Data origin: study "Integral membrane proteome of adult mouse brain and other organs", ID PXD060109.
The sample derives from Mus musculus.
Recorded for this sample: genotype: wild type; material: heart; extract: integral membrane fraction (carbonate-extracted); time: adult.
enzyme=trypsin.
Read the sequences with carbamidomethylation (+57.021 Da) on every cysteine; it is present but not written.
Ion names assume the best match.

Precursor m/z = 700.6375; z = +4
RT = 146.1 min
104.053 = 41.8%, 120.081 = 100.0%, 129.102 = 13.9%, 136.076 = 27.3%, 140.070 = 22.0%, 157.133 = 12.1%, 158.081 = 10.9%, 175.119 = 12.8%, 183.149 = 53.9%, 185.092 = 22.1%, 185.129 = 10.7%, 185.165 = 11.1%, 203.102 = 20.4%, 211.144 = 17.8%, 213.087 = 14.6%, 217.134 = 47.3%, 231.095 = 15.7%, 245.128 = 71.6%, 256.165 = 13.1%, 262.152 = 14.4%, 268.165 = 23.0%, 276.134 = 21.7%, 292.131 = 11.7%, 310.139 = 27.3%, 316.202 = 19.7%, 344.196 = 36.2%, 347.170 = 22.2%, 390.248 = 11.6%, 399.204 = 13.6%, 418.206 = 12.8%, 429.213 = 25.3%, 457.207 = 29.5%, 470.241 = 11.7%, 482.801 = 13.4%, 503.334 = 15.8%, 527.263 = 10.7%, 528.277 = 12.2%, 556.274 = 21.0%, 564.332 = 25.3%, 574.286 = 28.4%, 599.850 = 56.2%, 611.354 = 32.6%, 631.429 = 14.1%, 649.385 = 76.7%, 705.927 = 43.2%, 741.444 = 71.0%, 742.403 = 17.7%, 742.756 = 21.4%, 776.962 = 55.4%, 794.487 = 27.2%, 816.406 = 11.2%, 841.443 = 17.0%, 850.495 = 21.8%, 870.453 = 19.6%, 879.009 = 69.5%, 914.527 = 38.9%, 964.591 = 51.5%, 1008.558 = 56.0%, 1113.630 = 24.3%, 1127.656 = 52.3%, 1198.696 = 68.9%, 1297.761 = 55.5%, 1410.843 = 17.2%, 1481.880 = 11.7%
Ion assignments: 104.053 imm(M), 120.081 imm(F), 136.076 imm(Y), 157.133 AI-28 internal, 175.119 y1, 185.129 AI internal, 203.102 a2, 211.144 y5(3+), 213.087 b2-18, 231.095 b2, 245.128 y2-17, 256.165 AAI internal, 262.152 y2, 268.165 PIG internal, 276.134 AGF internal, 292.131 AYG internal, 310.139 b3-18, 344.196 PFV internal, 347.170 AGFA internal, 390.248 y3, 399.204 PIGM internal, 457.207 b4-18, 470.241 PIGMA internal, 482.801 y8(2+), 503.334 y4, 527.263 PIGMAG internal, 556.274 b5-18, 564.332 y9(2+), 574.286 b5, 599.850 y10(2+), 611.354 PFVPIG internal, 631.429 y5, 649.385 y11(2+), 705.927 y12(2+), 741.444 y13(2+), 742.756 y21(3+), 776.962 y14(2+), 794.487 y6, 841.443 b8, 850.495 y15(2+), 879.009 y16(2+), 914.527 y17(2+), 964.591 y8, 1008.558 y19(2+), 1113.630 y21(2+), 1127.656 y9, 1198.696 y10, 1297.761 y11, 1410.843 y12, 1481.880 y13
Peptide candidates: {"ETPFVPIGMAGFAAIVAYGLYKLKSR": "99%"}
PTMs: none
Chemical formula: C133H207N31O33S
Mass error: +0.6 ppm
Explained intensity: 84%
Backbone bonds with an ion: 20 of 25
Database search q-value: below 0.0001
Protein match: HIG1 domain family member 1A, mitochondrial (Higd1a, Q9JLR9)
Position in protein: 26-51
Order taken from the database: E1-T2, P3-V5, P6-I7, G19-L20